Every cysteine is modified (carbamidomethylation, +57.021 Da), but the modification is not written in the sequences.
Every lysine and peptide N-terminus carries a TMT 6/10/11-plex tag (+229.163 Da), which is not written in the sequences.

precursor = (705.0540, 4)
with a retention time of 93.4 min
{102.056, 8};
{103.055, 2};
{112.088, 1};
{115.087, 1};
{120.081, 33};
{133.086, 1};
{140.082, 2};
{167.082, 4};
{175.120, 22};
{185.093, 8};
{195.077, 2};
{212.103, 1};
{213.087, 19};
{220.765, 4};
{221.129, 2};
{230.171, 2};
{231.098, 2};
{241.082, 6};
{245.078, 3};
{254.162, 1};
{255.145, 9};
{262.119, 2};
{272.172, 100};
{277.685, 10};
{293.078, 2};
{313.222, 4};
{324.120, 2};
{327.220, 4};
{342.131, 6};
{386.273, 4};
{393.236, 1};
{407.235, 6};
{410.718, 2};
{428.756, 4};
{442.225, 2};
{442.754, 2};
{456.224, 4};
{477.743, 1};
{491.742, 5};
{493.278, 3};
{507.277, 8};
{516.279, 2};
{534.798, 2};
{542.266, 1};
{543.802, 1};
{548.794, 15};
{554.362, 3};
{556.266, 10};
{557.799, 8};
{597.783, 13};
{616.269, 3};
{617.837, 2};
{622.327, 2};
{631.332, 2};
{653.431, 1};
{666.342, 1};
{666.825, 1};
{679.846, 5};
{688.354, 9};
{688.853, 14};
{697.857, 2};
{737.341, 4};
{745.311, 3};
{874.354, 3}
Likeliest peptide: RVS[Phospho]VCAETFNPDEEEEDNDPR [very strong]
Mass error: +2.5 ppm
Backbone bonds with an ion: 10 of 20
Taxon: Mus musculus
Neutral mass: 2816.187 Da
Annotated peaks: 272.172 y2, 120.081 imm. F, 175.120 y1, 213.087 internal PD, 688.853 b10-98^2 iso1, 597.783 b8-18^2, 556.266 b7^2, 277.685 b3-98^2, 255.145 y2-17, 688.354 b10-98^2, 102.056 imm. E, 557.799 b8-98^2, 507.277 b7-98^2, 185.093 internal PD-28, 342.131 internal PDE, 407.235 b5-98^2, 491.742 b6^2, 327.220 b4-98^2, 456.224 b5^2, 737.341 b10^2, 386.273 b1, 616.269 y5, 554.362 b3-98, 245.078 internal DE, 874.354 y7, 745.311 y6, 230.171 whole tag, 442.754 b6-98^2, 262.119 internal FN, 631.332 b9-98^2, 231.098 internal ET, 324.120 internal PDE-18, 212.103 internal NP, 112.088 imm. R-17, 653.431 b4-98, 254.162 y2-18

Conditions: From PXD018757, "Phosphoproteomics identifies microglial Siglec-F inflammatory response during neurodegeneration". Sample source (organism): Mus musculus. Sample details: method: TMT labelled, phosphopeptide enrichment, LC-MS/MS. Digestion protease: trypsin. Dissociation method: HCD.